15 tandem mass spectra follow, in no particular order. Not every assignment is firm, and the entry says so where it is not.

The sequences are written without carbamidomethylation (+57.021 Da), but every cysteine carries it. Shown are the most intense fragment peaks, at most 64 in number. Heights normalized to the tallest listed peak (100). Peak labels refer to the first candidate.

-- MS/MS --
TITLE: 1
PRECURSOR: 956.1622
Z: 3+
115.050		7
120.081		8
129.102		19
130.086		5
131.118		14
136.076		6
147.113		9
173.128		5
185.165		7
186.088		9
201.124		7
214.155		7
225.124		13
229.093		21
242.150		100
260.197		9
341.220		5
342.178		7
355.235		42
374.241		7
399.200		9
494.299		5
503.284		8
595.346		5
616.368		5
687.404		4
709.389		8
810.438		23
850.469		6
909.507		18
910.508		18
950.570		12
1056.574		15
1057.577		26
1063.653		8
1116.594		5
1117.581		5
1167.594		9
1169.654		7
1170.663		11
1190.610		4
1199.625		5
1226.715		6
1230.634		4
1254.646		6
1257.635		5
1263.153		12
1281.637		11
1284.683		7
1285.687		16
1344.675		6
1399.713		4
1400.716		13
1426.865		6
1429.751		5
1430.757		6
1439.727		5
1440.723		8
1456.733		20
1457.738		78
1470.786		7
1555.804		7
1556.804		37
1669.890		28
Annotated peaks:
147.113,y1
260.197,y2
374.241,y3
503.284,y4
616.368,y5
687.404,y6
850.469,y7
1167.594,y10
1281.637,y11
1263.153,y22++
1257.635,b11
1457.738,b13
129.102,y1-H2O
130.086,y1-NH3
1116.594,y19-H2O++
1190.610,y20-NH3++
1254.646,y22-NH3++
1439.727,b13-H2O
1440.723,b13-NH3
1429.751,a13
242.150,internal LGA
120.081,immonium F
136.076,immonium Y
1430.757,a13 isotope
Call: (+42.01)-AN(+0.98)LGAFQNRLESIKNSTEYAIENLK (0.98)
Modifications: acetylation on the N-terminus and deamidation on N2
Monoisotopic mass: 2865.4509 Da
Matched intensity: 42%
Observed mass: 2865.465 Da

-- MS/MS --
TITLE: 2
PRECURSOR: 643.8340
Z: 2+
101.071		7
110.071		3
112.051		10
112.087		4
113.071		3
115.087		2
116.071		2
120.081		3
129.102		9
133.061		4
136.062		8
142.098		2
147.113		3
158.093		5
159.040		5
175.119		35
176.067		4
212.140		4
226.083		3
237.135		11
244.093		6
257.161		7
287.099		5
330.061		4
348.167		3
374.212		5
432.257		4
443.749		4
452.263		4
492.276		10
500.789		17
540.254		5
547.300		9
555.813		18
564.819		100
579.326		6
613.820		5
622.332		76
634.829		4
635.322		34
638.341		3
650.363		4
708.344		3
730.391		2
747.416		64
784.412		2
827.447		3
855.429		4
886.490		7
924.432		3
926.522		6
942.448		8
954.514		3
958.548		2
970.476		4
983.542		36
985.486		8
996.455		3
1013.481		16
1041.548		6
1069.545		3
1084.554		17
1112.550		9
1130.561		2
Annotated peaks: nothing assigned
Call: none found
Observed mass: 1285.653 Da

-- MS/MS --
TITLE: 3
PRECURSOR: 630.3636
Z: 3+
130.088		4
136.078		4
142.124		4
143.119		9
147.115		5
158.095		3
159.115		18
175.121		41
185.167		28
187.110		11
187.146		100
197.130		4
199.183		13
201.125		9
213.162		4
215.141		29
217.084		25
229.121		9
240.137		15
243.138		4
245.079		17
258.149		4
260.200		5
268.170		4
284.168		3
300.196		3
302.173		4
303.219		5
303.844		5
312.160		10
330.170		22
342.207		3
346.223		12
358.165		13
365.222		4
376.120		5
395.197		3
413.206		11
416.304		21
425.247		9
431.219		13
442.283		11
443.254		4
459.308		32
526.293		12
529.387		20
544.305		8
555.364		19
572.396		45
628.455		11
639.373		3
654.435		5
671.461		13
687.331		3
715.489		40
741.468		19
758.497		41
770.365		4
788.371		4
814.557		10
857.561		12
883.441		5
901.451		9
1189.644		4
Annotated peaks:
175.121,y1
303.219,y2
416.304,y3
529.387,y4
628.455,y5
715.489,y6
814.557,y7
158.095,y1-NH3
Call: (+42.01)-TLSEIIDEMVSVILKR picked at isotope +1 (0.99)
Modifications: acetylation on the N-terminus
Monoisotopic mass: 1887.0387 Da
Matched intensity: 18%
Observed mass: 1888.069 Da (M+1 peak)

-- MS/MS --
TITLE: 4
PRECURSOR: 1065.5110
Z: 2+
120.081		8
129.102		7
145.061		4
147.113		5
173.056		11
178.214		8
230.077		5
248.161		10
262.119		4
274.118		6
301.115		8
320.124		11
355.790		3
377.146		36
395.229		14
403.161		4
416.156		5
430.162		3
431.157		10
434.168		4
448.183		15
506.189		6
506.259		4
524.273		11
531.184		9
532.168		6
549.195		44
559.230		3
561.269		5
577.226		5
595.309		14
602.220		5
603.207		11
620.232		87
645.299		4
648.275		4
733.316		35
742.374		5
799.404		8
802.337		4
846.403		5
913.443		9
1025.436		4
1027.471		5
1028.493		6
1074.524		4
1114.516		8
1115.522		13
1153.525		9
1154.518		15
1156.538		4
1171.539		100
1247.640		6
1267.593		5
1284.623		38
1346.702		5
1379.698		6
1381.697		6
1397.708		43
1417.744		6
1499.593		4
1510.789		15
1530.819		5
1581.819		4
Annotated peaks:
147.113,y1
248.161,y2
395.229,y3
524.273,y4
595.309,y5
742.374,y6
799.404,y7
913.443,y8
1114.516,y10
1171.539,y11
1284.623,y12
1397.708,y13
1510.789,y14
1581.819,y15
129.102,y1-H2O
506.259,y4-H2O
1153.525,y11-H2O
1154.518,y11-NH3
1267.593,y12-NH3
1379.698,y13-H2O
301.115,b2-H2O
145.061,internal GS
120.081,immonium F
Call: (+42.01)-EFN(+0.98)DAILIGSNNGFAEFTK (0.90)
Modifications: acetylation on the N-terminus and deamidation on N3
Monoisotopic mass: 2128.9953 Da
Matched intensity: 45%
Observed mass: 2129.007 Da

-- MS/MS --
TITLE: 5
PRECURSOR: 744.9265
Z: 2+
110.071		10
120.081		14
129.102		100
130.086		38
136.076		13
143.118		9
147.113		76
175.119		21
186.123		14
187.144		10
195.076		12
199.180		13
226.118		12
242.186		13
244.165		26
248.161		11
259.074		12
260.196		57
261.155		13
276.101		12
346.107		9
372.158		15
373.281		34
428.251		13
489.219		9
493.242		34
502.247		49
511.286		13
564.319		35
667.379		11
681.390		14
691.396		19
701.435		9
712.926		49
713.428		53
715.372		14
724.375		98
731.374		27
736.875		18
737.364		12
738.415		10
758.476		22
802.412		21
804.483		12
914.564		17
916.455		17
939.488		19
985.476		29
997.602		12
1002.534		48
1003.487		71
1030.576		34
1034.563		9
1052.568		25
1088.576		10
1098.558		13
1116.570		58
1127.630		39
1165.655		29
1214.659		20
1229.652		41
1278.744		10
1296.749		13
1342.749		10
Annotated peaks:
147.113,y1
260.196,y2
373.281,y3
758.476,y7
914.564,y9
186.123,b2
428.251,b4
731.374,b7
802.412,b8
916.455,b9
1003.487,b10
502.247,b10++
1116.570,b11
1229.652,b12
1342.749,b13
129.102,y1-H2O
130.086,y1-NH3
242.186,y2-H2O
997.602,y10-CH4SO
1296.749,y13-CH4SO
511.286,b5-CH4SO
667.379,b7-CH4SO
738.415,b8-CH4SO
939.488,b10-CH4SO
985.476,b10-H2O
493.242,b10-H2O++
1052.568,b11-CH4SO
1098.558,b11-H2O
1165.655,b12-CH4SO
1278.744,b13-CH4SO
1088.576,a11
712.926,parent-CH4SO++
713.428,parent-CH4SO++ isotope
Call: KGIEM(+15.99)GVANSILIK (0.99)
Modifications: oxidation on M5
Monoisotopic mass: 1487.8382 Da
Matched intensity: 63%
Observed mass: 1487.838 Da

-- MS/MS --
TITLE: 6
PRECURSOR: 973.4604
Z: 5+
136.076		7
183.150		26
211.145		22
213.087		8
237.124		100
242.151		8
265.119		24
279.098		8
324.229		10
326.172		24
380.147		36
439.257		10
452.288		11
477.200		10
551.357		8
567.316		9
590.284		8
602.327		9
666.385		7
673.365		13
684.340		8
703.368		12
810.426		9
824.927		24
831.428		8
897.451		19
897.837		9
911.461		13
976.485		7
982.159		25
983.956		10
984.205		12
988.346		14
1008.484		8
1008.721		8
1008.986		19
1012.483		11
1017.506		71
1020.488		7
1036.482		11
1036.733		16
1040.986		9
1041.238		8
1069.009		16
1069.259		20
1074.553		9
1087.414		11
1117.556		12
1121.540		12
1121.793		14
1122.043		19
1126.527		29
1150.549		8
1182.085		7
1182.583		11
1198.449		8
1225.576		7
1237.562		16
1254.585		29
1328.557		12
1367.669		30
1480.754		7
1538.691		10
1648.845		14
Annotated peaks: nothing assigned
Call: not identified
Observed mass: 4862.266 Da

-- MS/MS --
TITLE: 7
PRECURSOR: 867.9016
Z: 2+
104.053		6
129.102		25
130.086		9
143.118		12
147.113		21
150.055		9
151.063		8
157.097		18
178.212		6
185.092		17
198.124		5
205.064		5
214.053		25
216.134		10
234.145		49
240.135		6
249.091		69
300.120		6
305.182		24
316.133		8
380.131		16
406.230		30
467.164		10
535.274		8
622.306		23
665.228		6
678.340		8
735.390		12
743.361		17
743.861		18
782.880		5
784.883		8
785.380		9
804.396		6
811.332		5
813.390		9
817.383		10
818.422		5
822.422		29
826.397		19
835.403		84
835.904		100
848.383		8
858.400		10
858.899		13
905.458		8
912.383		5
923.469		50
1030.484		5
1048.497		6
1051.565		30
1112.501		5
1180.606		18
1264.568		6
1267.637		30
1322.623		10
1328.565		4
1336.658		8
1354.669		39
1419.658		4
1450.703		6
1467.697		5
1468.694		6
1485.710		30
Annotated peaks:
147.113,y1
234.145,y2
305.182,y3
406.230,y4
535.274,y5
622.306,y6
735.390,y7
822.422,y8
923.469,y9
1051.565,y10
1180.606,y11
1267.637,y12
1354.669,y13
1485.710,y14
743.361,y14++
249.091,b2
380.131,b3
467.164,b4
811.332,b7
912.383,b8
1112.501,b10
1328.565,b12
129.102,y1-H2O
130.086,y1-NH3
216.134,y2-H2O
905.458,y9-H2O
1336.658,y13-H2O
1467.697,y14-H2O
1468.694,y14-NH3
185.092,b2-CH4SO
316.133,b3-CH4SO
665.228,b6-H2O
848.383,b8-CH4SO
1048.497,b10-CH4SO
1264.568,b12-CH4SO
835.403,parent-CH4SO++
858.400,parent-H2O++
104.053,immonium M
743.861,y14++ isotope
835.904,parent-CH4SO++ isotope
858.899,parent-H2O++ isotope
Call: TM(+15.99)MSSEKTSLSETASK picked at isotope +1 (0.99)
Modifications: oxidation on M2
Monoisotopic mass: 1732.7859 Da
Matched intensity: 81%
Observed mass: 1733.789 Da (M+1 peak)

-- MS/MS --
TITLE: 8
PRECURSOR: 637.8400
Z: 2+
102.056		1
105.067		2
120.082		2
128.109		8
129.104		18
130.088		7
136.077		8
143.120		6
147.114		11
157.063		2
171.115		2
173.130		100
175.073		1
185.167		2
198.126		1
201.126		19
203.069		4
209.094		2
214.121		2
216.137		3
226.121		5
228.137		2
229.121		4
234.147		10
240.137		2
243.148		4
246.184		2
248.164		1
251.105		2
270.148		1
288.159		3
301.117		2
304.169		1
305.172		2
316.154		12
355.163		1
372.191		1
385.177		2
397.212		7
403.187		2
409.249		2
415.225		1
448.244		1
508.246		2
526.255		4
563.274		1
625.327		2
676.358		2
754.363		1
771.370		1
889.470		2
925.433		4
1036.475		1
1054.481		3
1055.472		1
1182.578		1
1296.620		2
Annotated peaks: nothing assigned
Call: unidentified
Observed mass: 1273.665 Da

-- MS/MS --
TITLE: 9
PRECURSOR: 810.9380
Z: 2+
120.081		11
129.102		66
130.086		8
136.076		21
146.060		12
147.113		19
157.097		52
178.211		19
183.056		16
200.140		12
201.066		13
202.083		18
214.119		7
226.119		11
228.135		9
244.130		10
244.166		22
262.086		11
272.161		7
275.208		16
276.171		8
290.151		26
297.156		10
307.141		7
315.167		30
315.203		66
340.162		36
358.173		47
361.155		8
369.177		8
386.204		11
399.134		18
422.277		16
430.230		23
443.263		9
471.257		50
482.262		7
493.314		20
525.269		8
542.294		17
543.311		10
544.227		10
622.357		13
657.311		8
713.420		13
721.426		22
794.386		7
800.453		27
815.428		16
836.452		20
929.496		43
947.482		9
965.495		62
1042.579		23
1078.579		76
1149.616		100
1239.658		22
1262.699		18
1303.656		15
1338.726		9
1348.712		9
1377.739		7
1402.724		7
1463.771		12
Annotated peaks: nothing assigned
Call: unknown
Observed mass: 1619.861 Da

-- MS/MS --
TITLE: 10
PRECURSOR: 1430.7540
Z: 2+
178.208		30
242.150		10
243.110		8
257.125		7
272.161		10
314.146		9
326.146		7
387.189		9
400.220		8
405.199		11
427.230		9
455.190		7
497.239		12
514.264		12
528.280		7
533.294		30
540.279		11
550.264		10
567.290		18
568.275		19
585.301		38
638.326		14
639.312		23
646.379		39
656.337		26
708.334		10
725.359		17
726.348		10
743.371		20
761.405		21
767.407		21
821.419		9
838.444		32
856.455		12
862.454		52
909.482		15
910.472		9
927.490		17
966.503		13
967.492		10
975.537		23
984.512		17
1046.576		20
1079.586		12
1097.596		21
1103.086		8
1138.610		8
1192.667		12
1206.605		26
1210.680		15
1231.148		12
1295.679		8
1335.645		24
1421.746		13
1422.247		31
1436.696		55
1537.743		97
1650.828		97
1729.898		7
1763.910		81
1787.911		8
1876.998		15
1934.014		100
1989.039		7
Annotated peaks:
405.199,y3
533.294,y4
646.379,y5
761.405,y6
862.454,y7
975.537,y8
1046.576,y9
1206.605,y10
1335.645,y11
1436.696,y12
1537.743,y13
1650.828,y14
1763.910,y15
1876.998,y16
1934.014,y17
1103.086,y20++
1138.610,y21++
1231.148,y23++
272.161,b3
400.220,b4
514.264,b5
585.301,b6
656.337,b7
743.371,b8
856.455,b9
927.490,b10
984.512,b11
1097.596,b12
1210.680,b13
387.189,y3-H2O
497.239,b5-NH3
567.290,b6-H2O
568.275,b6-NH3
638.326,b7-H2O
639.312,b7-NH3
725.359,b8-H2O
726.348,b8-NH3
838.444,b9-H2O
909.482,b10-H2O
910.472,b10-NH3
966.503,b11-H2O
1079.586,b12-H2O
1192.667,b13-H2O
1421.746,parent-H2O++
1422.247,parent-NH3++
242.150,internal LQ
243.110,internal QN
257.125,internal NAA
314.146,internal QNA
427.230,internal ALQN
967.492,b11-H2O isotope
Call: SALQNAASIAGLLLTTECAITDIKEEK (0.99)
Modifications: only the fixed ones
Monoisotopic mass: 2859.4899 Da
Matched intensity: 90%
Observed mass: 2859.493 Da

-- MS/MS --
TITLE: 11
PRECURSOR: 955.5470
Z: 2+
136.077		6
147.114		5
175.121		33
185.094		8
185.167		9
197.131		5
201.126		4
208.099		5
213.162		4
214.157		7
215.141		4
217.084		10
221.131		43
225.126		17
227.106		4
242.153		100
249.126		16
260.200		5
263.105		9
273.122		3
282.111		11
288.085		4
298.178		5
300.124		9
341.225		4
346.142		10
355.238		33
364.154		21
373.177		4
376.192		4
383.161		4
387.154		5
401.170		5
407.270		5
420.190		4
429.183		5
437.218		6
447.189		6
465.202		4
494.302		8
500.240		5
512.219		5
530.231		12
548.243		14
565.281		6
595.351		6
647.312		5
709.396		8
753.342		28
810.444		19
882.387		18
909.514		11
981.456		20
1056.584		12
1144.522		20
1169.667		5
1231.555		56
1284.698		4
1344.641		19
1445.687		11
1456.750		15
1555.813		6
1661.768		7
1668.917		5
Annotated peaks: nothing assigned
Call: unknown
Observed mass: 1909.079 Da

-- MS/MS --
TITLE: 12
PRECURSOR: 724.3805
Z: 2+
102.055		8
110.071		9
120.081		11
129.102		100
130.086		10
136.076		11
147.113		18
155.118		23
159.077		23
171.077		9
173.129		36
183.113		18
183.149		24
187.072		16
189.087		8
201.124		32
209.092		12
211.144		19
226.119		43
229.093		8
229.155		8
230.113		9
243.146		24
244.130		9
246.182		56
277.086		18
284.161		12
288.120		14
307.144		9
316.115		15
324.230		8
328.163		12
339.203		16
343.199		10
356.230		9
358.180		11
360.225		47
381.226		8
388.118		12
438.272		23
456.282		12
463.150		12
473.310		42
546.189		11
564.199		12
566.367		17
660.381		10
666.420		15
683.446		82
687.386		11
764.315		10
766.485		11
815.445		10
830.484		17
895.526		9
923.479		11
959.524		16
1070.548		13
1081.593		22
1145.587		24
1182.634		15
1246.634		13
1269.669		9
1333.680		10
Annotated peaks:
246.182,y2
360.225,y3
473.310,y4
683.446,y6
830.484,y7
959.524,y8
1145.587,y10
1246.634,y11
1333.680,y12
201.124,b2
764.315,b7
229.155,y2-NH3
343.199,y3-NH3
456.282,y4-NH3
666.420,y6-NH3
766.485,y7-CH4SO
895.526,y8-CH4SO
1070.548,y9-H2O
1081.593,y10-CH4SO
1182.634,y11-CH4SO
1269.669,y12-CH4SO
183.113,b2-H2O
284.161,b3-H2O
173.129,a2
288.120,internal TGE
316.115,internal GEE
324.230,internal PIL
356.230,internal LNK
358.180,internal M(+15.99)PI
438.272,internal PILN
463.150,internal GEEM(+15.99)
566.367,internal PILNK
102.055,immonium E
Call: LSTGEEM(+15.99)PILNKV picked at isotope +1 (0.99)
Modifications: oxidation on M7
Monoisotopic mass: 1445.7436 Da
Matched intensity: 55%
Observed mass: 1446.746 Da (M+1 peak)

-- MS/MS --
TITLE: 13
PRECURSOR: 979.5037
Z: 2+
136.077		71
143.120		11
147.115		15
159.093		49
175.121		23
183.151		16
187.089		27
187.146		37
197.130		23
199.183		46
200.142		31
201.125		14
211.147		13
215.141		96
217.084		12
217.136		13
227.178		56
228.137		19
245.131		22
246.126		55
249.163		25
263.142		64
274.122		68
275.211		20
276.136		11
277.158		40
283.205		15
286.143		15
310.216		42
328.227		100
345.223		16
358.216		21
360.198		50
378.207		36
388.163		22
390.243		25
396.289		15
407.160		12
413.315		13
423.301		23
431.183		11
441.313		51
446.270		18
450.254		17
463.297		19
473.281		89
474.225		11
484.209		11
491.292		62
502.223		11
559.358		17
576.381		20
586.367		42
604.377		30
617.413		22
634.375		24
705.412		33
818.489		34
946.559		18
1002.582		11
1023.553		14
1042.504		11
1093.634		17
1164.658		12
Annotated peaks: nothing assigned
Call: unassigned
Observed mass: 1956.993 Da

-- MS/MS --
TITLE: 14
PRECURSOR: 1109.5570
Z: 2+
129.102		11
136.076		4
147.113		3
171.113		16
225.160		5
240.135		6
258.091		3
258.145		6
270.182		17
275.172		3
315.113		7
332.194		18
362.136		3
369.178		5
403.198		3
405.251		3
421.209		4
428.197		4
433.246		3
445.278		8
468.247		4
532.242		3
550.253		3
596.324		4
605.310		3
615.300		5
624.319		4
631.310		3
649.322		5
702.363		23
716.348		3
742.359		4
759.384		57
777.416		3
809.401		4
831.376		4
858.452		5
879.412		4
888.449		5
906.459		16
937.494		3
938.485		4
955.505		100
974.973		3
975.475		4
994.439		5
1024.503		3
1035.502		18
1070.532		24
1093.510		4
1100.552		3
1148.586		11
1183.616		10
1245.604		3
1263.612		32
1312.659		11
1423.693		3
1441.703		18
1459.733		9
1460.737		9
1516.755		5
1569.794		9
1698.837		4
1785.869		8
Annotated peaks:
147.113,y1
275.172,y2
332.194,y3
445.278,y4
605.310,y5
702.363,y6
759.384,y7
858.452,y8
955.505,y9
1070.532,y10
1183.616,y11
1312.659,y12
1441.703,y13
1569.794,y14
1698.837,y15
1785.869,y16
974.973,y17++
1024.503,y18++
171.113,b2
270.182,b3
433.246,b4
649.322,b6
777.416,b7
906.459,b8
1035.502,b9
1148.586,b10
1263.612,b11
1459.733,b13
1516.755,b14
129.102,y1-H2O
258.145,y2-NH3
742.359,y7-NH3
938.485,y9-NH3
1423.693,y13-H2O
631.310,b6-H2O
888.449,b8-H2O
1245.604,b11-H2O
405.251,a4
1100.552,parent-H2O++
258.091,internal PC
315.113,internal GPC
369.178,internal DPVG
421.209,internal AVYS
428.197,internal GPCI
624.319,internal PVGPCI
136.076,immonium Y
975.475,y17++ isotope
1460.737,b13 isotope
Call: VAVYSEKEEIDPVGPCIGQK (0.99)
Modifications: only the fixed ones
Monoisotopic mass: 2217.0987 Da
Matched intensity: 90%
Observed mass: 2217.099 Da

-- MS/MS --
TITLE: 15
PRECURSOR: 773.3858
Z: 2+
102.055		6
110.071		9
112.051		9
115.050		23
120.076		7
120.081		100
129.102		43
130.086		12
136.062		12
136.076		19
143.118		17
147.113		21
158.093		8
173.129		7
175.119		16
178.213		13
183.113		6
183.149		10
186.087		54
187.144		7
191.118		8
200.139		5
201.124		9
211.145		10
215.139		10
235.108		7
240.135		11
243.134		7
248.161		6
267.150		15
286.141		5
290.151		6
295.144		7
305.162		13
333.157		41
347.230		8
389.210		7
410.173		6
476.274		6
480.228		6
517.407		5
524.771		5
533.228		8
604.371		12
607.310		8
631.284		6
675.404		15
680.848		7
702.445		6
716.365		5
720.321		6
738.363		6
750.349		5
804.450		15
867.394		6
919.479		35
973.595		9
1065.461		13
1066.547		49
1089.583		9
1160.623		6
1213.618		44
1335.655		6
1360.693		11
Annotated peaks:
147.113,y1
347.230,y3
476.274,y4
604.371,y5
675.404,y6
804.450,y7
919.479,y8
1066.547,y9
1213.618,y10
607.310,y10++
1360.693,y11
680.848,y11++
716.365,y12++
129.102,y1-H2O
130.086,y1-NH3
524.771,y9-H2O++
410.173,internal FFD
102.055,immonium E
120.081,immonium F
Call: (+42.01)-AAFFFDEAKESLK picked at isotope +1 (0.99)
Modifications: acetylation on the N-terminus
Monoisotopic mass: 1543.7559 Da
Matched intensity: 46%
Observed mass: 1544.757 Da (M+1 peak)

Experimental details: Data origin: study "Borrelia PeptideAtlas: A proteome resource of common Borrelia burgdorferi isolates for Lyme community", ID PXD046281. This one is from Borreliella burgdorferi. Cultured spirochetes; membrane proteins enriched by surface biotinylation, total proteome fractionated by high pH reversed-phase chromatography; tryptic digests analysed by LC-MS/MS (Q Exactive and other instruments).